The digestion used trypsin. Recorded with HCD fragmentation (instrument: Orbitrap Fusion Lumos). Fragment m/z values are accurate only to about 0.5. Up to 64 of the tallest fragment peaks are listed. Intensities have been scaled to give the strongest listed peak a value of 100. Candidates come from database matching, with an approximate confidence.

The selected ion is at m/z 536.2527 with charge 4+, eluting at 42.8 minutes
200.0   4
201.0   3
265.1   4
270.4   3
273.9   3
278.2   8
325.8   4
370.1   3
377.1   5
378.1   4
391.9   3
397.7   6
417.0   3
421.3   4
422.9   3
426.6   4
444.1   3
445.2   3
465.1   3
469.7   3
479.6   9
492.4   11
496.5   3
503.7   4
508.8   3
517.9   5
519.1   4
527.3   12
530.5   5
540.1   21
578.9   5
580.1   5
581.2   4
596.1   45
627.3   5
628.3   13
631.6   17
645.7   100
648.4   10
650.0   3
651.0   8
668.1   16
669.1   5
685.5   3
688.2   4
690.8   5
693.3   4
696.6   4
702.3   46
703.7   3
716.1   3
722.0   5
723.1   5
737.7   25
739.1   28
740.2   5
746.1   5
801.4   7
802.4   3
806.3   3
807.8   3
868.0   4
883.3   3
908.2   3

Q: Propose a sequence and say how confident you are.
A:
* AQAHEESDHADVLAQYVMK: 99%

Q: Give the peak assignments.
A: {"645.7": "b12 2+", "702.3": "b13 2+", "596.1": "b11 2+", "739.1": "y6", "737.7": "b14 2+", "540.1": "y4", "668.1": "y5", "492.4": "b14 3+", "648.4": "y17 3+", "278.2": "y2", "669.1": "y5 13C", "740.2": "y6 13C", "200.0": "b2"}

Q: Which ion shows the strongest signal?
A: The peak at m/z 645.7 is b12 2+: the first 12 residues (AQAHEESDHADV), charge 2+.

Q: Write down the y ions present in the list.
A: y2, y4, y5, y6 and y17.

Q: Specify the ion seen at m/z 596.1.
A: For m/z 596.1, the assignment is b11 2+: the first 11 residues (AQAHEESDHAD), charge 2+.

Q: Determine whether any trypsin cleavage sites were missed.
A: No site was missed.